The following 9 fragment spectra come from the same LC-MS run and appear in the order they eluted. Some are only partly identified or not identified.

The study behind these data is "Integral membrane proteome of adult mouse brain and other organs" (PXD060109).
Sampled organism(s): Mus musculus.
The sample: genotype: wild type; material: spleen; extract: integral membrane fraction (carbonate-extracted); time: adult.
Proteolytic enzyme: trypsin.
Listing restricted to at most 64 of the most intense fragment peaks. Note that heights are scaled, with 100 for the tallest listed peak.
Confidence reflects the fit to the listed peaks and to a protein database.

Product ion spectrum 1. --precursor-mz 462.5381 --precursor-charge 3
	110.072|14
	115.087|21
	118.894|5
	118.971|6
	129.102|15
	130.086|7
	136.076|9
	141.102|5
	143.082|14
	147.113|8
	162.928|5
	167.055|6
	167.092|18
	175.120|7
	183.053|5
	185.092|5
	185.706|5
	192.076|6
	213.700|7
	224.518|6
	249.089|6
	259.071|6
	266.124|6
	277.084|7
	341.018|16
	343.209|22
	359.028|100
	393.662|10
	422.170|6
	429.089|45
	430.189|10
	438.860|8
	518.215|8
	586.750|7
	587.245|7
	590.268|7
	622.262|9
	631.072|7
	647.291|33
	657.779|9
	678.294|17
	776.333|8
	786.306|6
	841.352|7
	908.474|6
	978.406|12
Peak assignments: 147.113 = y1+; 422.170 = y3+; 678.294 = y6+; 841.352 = y7+; 978.406 = y8+; 586.750 = y9++; 622.262 = y10++; 657.779 = y11++; 438.860 = y11+++; 143.082 = b2+; 129.102 = y1-H2O+; 130.086 = y1-NH3+; 115.087 = a2+; 110.072 = imm H; 136.076 = imm Y
Sequence: AAAH[Carbamidomethyl]HYGAQC[Carbamidomethyl]DK
Estimated confidence: 45%
Not ruled out: AAAHH[Carbamidomethyl]YGAQC[Carbamidomethyl]DK (prob. 30%)
The peaks do not settle the modification site.
Precursor neutral mass: 1384.592 Da

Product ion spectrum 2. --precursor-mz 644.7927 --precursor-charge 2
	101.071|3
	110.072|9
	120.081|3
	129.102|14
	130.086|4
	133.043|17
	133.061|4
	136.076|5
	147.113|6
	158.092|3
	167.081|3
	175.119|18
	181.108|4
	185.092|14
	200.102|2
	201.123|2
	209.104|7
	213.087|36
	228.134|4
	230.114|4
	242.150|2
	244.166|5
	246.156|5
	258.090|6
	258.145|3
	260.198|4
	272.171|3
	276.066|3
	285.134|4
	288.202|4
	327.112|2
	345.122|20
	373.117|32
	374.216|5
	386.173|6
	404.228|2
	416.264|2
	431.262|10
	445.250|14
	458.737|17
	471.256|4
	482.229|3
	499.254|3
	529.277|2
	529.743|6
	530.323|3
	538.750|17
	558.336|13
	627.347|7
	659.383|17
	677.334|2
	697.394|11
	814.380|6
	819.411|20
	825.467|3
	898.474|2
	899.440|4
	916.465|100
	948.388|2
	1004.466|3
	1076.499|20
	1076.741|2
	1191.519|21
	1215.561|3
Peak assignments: 175.119 = y1+; 246.156 = y2+; 374.216 = y3+; 445.250 = y4+; 558.336 = y5+; 659.383 = y6+; 819.411 = y7+; 916.465 = y8+; 458.737 = y8++; 1076.499 = y9+; 538.750 = y9++; 1191.519 = y10+; 213.087 = b2+; 373.117 = b3+; 158.092 = y1-NH3+; 899.440 = y8-NH3+; 529.743 = y9-H2O++; 185.092 = a2+; 345.122 = a3+; 200.102 = internal AQ; 258.090 = internal C[Carbamidomethyl]P; 276.066 = internal DC[Carbamidomethyl]; 101.071 = imm Q; 133.043 = imm C(cam)
Sequence: PDC[Carbamidomethyl]PC[Carbamidomethyl]TLAQAR
Estimated confidence: 99%
Share of listed intensity explained: 71%
Species: Mus musculus
Precursor neutral mass: 1287.571 Da
Stretches of unproven order: none

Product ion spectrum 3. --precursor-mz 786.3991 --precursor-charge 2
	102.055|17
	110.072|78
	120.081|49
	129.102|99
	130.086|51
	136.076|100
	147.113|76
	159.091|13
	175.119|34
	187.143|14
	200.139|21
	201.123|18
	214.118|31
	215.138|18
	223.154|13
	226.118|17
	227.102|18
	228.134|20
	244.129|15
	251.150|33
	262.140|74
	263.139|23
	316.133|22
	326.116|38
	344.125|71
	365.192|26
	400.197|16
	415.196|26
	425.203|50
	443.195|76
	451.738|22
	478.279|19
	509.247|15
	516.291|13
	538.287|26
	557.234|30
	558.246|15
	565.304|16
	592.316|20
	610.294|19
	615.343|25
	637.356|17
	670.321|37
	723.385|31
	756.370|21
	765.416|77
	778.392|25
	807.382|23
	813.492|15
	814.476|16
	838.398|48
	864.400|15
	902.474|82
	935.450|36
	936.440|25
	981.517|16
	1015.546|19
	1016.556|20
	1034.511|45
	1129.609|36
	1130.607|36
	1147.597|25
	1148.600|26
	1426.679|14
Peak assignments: 147.113 = y1+; 262.140 = y2+; 425.203 = y3+; 538.287 = y4+; 637.356 = y5+; 765.416 = y7+; 902.474 = y8+; 451.738 = y8++; 1015.546 = y9+; 1129.609 = y10+; 565.304 = y10++; 344.125 = b3+; 443.195 = b4+; 557.234 = b5+; 670.321 = b6+; 807.382 = b7+; 864.400 = b8+; 935.450 = b9+; 1034.511 = b10+; 1147.597 = b11+; 129.102 = y1-H2O+; 130.086 = y1-NH3+; 244.129 = y2-H2O+; 326.116 = b3-H2O+; 509.247 = b10-NH3++; 316.133 = a3+; 200.139 = internal NI-CO; 201.123 = internal SI; 214.118 = internal VN; 223.154 = internal IH-CO; 228.134 = internal NI; 251.150 = internal IH; 365.192 = internal NIH; 110.072 = imm H; 136.076 = imm Y; 1016.556 = y9+ 13C; 1130.607 = y10+ 13C; 1148.600 = b11+ 13C
Sequence: C[Pyro-carbamidomethyl]SIVNIHGAVLYDK
Estimated confidence: 70%
Precursor neutral mass: 1570.784 Da

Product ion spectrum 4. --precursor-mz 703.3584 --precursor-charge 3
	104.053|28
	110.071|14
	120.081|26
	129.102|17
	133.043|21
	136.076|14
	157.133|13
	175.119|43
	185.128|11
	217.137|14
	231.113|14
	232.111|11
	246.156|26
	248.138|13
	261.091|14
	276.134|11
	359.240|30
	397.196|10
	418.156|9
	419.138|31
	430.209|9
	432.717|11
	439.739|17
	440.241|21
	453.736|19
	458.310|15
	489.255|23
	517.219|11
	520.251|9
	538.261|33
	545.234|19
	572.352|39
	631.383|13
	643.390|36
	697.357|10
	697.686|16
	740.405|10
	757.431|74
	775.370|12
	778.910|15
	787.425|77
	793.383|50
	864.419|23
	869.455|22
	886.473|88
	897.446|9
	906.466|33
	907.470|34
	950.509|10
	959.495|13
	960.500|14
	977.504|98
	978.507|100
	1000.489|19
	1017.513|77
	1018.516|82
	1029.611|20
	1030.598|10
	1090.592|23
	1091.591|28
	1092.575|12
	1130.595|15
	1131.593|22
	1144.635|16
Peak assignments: 175.119 = y1+; 631.383 = y5+; 1029.611 = y9+; 1144.635 = y10+; 787.425 = y14++; 276.134 = b2+; 778.910 = y14-NH3++; 418.156 = b3-H2O+; 419.138 = b3-NH3+; 517.219 = b4-H2O+; 248.138 = a2+; 697.357 = precursor-H2O+++; 697.686 = precursor-NH3+++; 120.081 = imm F; 133.043 = imm C(cam)
Sequence: QFC[Carbamidomethyl]VPGFQN[Deamidated]NKGVTEILR
Estimated confidence: 35%
Not ruled out: QFC[Carbamidomethyl]VPGFQNN[Deamidated]KGVTEILR (prob. 20%)
Precursor neutral mass: 2107.053 Da

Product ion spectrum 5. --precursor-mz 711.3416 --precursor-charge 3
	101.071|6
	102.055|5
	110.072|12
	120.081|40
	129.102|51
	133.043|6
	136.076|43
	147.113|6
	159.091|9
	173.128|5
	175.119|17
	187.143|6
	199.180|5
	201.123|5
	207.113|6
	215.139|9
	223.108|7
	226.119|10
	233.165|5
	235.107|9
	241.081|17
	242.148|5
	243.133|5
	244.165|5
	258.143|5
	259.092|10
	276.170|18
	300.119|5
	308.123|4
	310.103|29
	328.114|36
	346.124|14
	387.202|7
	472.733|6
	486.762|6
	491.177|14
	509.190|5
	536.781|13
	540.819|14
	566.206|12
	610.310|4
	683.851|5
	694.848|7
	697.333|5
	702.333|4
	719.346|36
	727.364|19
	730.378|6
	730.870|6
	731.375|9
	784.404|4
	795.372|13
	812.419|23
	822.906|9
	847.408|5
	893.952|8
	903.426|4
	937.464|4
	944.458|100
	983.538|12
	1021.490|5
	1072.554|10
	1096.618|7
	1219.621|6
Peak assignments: 175.119 = y1+; 226.119 = y3++; 719.346 = y6+; 847.408 = y7+; 944.458 = y8+; 472.733 = y8++; 1072.554 = y9+; 536.781 = y9++; 1219.621 = y10+; 610.310 = y10++; 683.851 = y11++; 727.364 = y12++; 812.419 = y14++; 893.952 = y15++; 937.464 = y16++; 259.092 = b2+; 346.124 = b3+; 509.190 = b4+; 566.206 = b5+; 241.081 = b2-H2O+; 328.114 = b3-H2O+; 491.177 = b4-H2O+; 173.128 = internal LS-CO; 201.123 = internal LS; 207.113 = internal SF-CO; 235.107 = internal SF; 258.143 = internal GLS; 276.170 = internal FK; 308.123 = internal SYG; 101.071 = imm Q; 102.055 = imm E; 120.081 = imm F; 136.076 = imm Y
Sequence: [Formyl]-ETSYGLSFFKPQPGNFER
Estimated confidence: 85%
Share of listed intensity explained: 65%
Species: Mus musculus
Precursor neutral mass: 2131.003 Da
Stretches of unproven order: E1-T2, P13-N15, F16-E17

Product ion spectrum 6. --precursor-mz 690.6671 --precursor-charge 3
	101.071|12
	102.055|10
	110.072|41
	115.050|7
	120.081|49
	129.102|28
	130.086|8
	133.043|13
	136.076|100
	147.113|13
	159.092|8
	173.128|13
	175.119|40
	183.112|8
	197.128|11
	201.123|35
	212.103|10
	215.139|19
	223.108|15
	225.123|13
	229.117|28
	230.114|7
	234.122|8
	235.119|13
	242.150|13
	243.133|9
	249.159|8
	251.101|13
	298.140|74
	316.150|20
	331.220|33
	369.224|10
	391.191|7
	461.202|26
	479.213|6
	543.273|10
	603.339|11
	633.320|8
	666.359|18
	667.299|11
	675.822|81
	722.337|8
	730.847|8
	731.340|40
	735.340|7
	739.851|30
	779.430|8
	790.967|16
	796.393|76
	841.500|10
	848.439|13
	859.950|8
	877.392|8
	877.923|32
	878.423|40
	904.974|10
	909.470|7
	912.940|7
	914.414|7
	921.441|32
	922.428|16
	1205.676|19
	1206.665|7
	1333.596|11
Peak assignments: 175.119 = y1+; 331.220 = y2+; 675.822 = y10++; 739.851 = y11++; 796.393 = y12++; 877.923 = y13++; 921.441 = y14++; 229.117 = b2+; 316.150 = b3+; 479.213 = b4+; 730.847 = y11-H2O++; 731.340 = y11-NH3++; 298.140 = b3-H2O+; 461.202 = b4-H2O+; 201.123 = a2+; 212.103 = internal PN; 223.108 = internal SY-CO; 242.150 = internal IQ; 251.101 = internal SY; 101.071 = imm Q; 120.081 = imm F; 133.043 = imm C(cam); 136.076 = imm Y; 159.092 = imm W; 878.423 = y13++ 13C
Sequence: [Formyl]-SISYIQPNTVC[Carbamidomethyl]FWDRR
Estimated confidence: 30%
Not ruled out: S[Formyl]ISYIQPNTVC[Carbamidomethyl]FWDRR (prob. 5%)
The peaks do not settle the modification site.
Precursor neutral mass: 2068.979 Da

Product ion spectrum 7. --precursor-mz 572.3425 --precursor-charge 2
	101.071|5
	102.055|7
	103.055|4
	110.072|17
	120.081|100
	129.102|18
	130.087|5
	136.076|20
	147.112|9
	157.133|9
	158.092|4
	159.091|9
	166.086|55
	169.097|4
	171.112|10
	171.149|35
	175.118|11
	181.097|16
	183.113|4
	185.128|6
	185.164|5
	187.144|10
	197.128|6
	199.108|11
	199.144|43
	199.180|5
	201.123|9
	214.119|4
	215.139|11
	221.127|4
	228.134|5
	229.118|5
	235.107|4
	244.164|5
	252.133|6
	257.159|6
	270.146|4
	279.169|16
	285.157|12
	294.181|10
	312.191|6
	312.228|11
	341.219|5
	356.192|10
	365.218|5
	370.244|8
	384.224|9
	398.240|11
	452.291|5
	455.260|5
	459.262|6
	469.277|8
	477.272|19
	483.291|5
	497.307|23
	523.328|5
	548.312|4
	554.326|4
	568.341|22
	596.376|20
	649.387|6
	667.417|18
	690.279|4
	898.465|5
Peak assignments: 166.086 = y1+; 279.169 = y2+; 477.272 = y4+; 548.312 = y5+; 199.144 = b2+; 312.228 = b3+; 497.307 = b6+; 596.376 = b7+; 667.417 = b8+; 459.262 = y4-H2O+; 171.149 = a2+; 157.133 = internal LA-CO; 169.097 = internal AP; 171.112 = internal VA; 181.097 = internal PT-H2O; 185.128 = internal LA; 187.144 = internal TL-CO; 197.128 = internal TL-H2O; 199.108 = internal PT; 214.119 = internal GGV; 215.139 = internal TL; 228.134 = internal GVA; 252.133 = internal APT-H2O; 270.146 = internal APT; 285.157 = internal AGGV; 294.181 = internal PTL-H2O; 312.191 = internal PTL; 341.219 = internal VLAG; 120.081 = imm F
Sequence: VVLAGGVAPTLF
Estimated confidence: 99%
Share of listed intensity explained: 64%
Species: Mus musculus
Precursor neutral mass: 1142.670 Da
Stretches of unproven order: A4-G6, P9-T10

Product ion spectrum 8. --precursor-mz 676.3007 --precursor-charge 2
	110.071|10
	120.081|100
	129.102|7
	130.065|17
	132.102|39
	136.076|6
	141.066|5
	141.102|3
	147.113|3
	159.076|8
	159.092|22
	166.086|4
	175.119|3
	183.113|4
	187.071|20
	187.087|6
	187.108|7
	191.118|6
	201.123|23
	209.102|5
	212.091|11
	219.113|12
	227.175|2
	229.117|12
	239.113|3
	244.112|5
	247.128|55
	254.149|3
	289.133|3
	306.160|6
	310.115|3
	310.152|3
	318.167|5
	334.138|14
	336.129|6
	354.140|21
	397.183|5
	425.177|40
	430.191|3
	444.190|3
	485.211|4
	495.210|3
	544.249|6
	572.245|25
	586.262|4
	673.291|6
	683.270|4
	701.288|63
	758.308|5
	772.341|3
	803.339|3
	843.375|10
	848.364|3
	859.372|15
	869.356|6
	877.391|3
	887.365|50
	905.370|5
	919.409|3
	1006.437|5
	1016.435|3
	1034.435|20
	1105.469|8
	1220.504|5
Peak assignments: 132.102 = y1+; 247.128 = y2+; 318.167 = y3+; 354.140 = b3+; 425.177 = b4+; 572.245 = b5+; 701.288 = b6+; 887.365 = b7+; 444.190 = b7++; 1034.435 = b8+; 1105.469 = b9+; 1220.504 = b10+; 229.117 = y2-H2O+; 336.129 = b3-H2O+; 869.356 = b7-H2O+; 397.183 = a4+; 544.249 = a5+; 673.291 = a6+; 859.372 = a7+; 1006.437 = a8+; 159.076 = internal AD-CO; 187.071 = internal AD; 191.118 = internal AF-CO; 209.102 = internal HA; 219.113 = internal AF; 239.113 = internal TH; 310.152 = internal THA; 334.138 = internal FAD; 485.211 = internal HAFE; 110.071 = imm H; 120.081 = imm F; 159.092 = imm W
Sequence: DTHAFEWFADL
Estimated confidence: 99%
Share of listed intensity explained: 78%
Species: Mus musculus
Precursor neutral mass: 1350.587 Da
Stretches of unproven order: D1-H3

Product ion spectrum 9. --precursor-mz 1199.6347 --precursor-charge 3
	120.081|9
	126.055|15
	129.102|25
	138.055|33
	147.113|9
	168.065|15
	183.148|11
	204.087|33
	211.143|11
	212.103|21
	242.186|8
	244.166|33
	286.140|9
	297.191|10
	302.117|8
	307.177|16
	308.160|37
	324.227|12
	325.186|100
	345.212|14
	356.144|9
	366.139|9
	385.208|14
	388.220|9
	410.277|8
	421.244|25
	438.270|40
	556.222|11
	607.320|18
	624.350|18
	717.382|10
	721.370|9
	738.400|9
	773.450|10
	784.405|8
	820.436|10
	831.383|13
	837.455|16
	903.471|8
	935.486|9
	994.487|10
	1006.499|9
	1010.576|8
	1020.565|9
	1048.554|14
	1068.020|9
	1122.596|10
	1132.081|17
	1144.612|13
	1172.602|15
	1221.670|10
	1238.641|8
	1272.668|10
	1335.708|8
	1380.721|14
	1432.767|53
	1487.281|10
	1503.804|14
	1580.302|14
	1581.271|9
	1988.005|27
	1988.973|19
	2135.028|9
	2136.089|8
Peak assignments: 147.113 = y1+; 244.166 = y2+; 345.212 = y3+; 935.486 = y8+; 1048.554 = y9+; 1335.708 = y12+; 1432.767 = y13+; 1503.804 = y14+; 1988.005 = y18+; 994.487 = y18++; 2135.028 = y19+; 1068.020 = y19++; 1132.081 = y20++; 1380.721 = y25++; 1487.281 = y27++; 1580.302 = y28++; 212.103 = b2+; 325.186 = b3+; 438.270 = b4+; 624.350 = b5+; 738.400 = b6+; 837.455 = b7+; 1122.596 = b10+; 1221.670 = b11+; 129.102 = y1-H2O+; 307.177 = b3-H2O+; 308.160 = b3-NH3+; 421.244 = b4-NH3+; 607.320 = b5-NH3+; 721.370 = b6-NH3+; 820.436 = b7-NH3+; 1006.499 = b9-NH3+; 297.191 = a3+; 410.277 = a4+; 183.148 = internal PI-CO; 211.143 = internal PI; 242.186 = internal IK; 286.140 = internal VAD; 324.227 = internal PIL; 356.144 = internal PEE; 385.208 = internal VADV; 556.222 = internal PEEEA; 120.081 = imm F
Sequence: NPILWNVADVVIKFPEEEAPSTVLS[Formyl]QSLFTPK
Estimated confidence: 40%
Not ruled out: NPILWNVADVVIKFPEEEAPSTVLSQS[Formyl]LFTPK (prob. 40%)
The peaks do not settle the modification site.
Species: Mus musculus
Precursor neutral mass: 3595.882 Da